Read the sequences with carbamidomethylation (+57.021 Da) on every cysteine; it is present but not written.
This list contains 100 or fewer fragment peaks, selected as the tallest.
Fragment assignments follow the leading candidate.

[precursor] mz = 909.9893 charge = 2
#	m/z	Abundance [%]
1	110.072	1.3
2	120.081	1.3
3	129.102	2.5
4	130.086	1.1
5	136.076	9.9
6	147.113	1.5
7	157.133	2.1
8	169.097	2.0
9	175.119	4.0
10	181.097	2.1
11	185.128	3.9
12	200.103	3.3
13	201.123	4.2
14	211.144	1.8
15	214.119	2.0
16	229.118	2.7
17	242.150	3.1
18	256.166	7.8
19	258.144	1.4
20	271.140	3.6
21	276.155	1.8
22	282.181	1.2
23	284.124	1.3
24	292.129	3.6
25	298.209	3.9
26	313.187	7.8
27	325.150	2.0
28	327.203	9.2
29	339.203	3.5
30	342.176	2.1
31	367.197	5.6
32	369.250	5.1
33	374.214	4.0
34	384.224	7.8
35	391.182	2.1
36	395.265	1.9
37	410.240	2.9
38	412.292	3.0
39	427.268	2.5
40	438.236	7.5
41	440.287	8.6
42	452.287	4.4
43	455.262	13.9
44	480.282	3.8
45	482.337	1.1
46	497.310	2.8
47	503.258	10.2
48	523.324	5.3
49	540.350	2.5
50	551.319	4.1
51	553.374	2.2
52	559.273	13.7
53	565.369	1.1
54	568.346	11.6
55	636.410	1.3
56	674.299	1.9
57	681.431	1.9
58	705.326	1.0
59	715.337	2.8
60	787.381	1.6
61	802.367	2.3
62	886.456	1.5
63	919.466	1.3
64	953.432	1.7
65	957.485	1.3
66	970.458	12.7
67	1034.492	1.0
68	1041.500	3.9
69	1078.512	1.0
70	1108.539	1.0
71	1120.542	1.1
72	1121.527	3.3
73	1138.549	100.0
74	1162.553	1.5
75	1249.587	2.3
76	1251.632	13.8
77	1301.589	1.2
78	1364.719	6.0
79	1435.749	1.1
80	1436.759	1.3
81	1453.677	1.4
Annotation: y1+ +R 175.119, y3+ +AQ 374.214, y4+ +E 503.258, y6+ +PD 715.337, y7+ +S 802.367, y9+ +PA 970.458, y10+ +A 1041.500, y11+ +P 1138.549, y12+ +L 1251.632, y13+ +L 1364.719, y14+ +A 1435.749, b2+ +AL 185.128, b3+ +Q 313.187, b4+ +A 384.224, b5+ +A 455.262, b6+ +L 568.346, b7+ +L 681.431, y9-NH3+ 953.432, y11-H2O+ 1120.542, y11-NH3+ 1121.527, b4-NH3+ 367.197, b5-NH3+ 438.236, b6-NH3+ 551.319, a2+ 157.133, a5+ 427.268, a6+ 540.350, int. PA 169.097, int. QA 200.103, int. LP 211.144, int. LQ 242.150, int. AAL 256.166, int. QAA 271.140, int. LPA 282.181, int. AALL 369.250, int. ALLP 395.265, y14+ 13C 1436.759
Proposed peptide: ALQAALLPAPASPDEAQR [near certain]
Elemental formula: C79H131N23O26 | Precursor mass error: +0.3 ppm | Matched intensity: 68% | Bonds covered: 13 of 17 | Protein match: Glutathione hydrolase 7 (LOC118273352, A0A9R0DSL5) | Organism: Spodoptera frugiperda | Stretches of unproven order: A1-L2, P10-A11, P13-D14, A16-Q17

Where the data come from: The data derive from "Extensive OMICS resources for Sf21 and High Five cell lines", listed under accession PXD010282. Species listed for the study: Spodoptera frugiperda and Trichoplusia ni. Conditions of this sample: strain: Sf21; material: cells; extract: tryptic peptides, high pH reversed-phase prefractionated; method: MaxQuant Andromeda peak list, HCD FTMS. The digestion used trypsin. Fragment m/z values are singly charged equivalents where a charge could be assigned, and as recorded otherwise.